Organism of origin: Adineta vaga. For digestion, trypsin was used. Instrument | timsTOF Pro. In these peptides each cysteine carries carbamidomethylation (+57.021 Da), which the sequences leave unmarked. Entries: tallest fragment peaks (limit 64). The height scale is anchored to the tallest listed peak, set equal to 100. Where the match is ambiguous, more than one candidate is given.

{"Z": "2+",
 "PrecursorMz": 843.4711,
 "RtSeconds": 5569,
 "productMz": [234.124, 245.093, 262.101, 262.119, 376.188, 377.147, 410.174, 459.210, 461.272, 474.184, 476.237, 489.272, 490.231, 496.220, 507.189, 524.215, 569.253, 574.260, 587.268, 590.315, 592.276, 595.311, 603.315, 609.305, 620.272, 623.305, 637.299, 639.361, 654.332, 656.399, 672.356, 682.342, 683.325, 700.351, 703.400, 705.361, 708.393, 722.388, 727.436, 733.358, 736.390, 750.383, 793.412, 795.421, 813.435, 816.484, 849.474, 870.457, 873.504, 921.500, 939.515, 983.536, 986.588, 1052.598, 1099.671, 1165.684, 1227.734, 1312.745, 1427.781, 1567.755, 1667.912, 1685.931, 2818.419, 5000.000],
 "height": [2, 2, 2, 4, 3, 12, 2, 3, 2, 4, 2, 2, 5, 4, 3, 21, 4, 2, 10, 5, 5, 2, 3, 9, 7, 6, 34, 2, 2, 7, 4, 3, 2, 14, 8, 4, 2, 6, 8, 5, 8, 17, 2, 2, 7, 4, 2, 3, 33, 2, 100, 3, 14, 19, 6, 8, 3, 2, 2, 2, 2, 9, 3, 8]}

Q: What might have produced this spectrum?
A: ISEEQLIGLLEQVSK (0.99)

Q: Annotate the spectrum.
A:
- 459.210: b4
- 461.272: y4
- 474.184: int SEEQ
- 569.253: b5-H2O
- 587.268: b5
- 590.315: y5
- 672.356: a6
- 682.342: b6-H2O
- 683.325: b6-NH3
- 700.351: b6
- 703.400: y6
- 795.421: b7-H2O
- 813.435: b7
- 816.484: y7
- 870.457: b8
- 873.504: y8
- 983.536: b9
- 986.588: y9
- 1099.671: y10
- 1227.734: y11
- 1685.931: precursor

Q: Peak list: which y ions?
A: y4, y5, y6, y7, y8, y9, y10 and y11.

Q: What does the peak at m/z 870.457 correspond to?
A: m/z 870.457 is b8: the first 8 residues (ISEEQLIG), charge 1+.

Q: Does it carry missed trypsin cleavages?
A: Missed sites: 0.